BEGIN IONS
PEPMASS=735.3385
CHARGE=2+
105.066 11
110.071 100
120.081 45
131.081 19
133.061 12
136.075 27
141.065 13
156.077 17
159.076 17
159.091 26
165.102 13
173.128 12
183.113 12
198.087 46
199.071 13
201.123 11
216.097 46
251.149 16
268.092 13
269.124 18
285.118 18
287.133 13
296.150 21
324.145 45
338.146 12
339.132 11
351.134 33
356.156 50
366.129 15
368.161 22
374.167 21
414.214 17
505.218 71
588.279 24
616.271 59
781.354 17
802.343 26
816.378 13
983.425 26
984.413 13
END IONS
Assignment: ASQSISDYLHWY
Confidence: 99%
Modifications: none
Formula: C68H92N16O21
Intensity explained: 67%
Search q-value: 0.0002
Specificity: one end was not made by the enzyme
Marked peaks: 110.071 -> imm H; 131.081 -> a2; 136.075 -> imm Y; 141.065 -> b2-H2O; 159.076 -> b2; 159.091 -> imm W; 173.128 -> SI-CO internal; 183.113 -> SI-H2O internal; 198.087 -> SQ-H2O internal; 201.123 -> SI internal; 216.097 -> SQ internal; 251.149 -> LH internal; 269.124 -> b3-H2O; 287.133 -> b3; 296.150 -> HW-CO internal; 324.145 -> HW internal; 356.156 -> b4-H2O; 366.129 -> SDY internal; 368.161 -> y2; 374.167 -> b4; 414.214 -> YLH internal; 505.218 -> y3; 781.354 -> y5; 983.425 -> y7

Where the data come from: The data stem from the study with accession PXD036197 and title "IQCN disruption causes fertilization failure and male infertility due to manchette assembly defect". The sample was sourced from Mus musculus. The study examines how loss of the IQ-motif protein IQCN causes sperm head defects and fertilization failure. Calmodulin was immunoprecipitated from testes of wild-type and Iqcn knockout mice (two per group) and co-precipitated proteins were quantified label-free by LC-MS to find calmodulin-binding proteins altered by IQCN loss. Experimental condition: strain: C57BL/6J; material: testis; time: 8 weeks of age; extract: calmodulin immunoprecipitation eluate. Digestion enzyme: trypsin. Acquisition instrument: Q Exactive HF. Processing: isotope clusters collapsed and converted to charge 1; other peaks left as measured.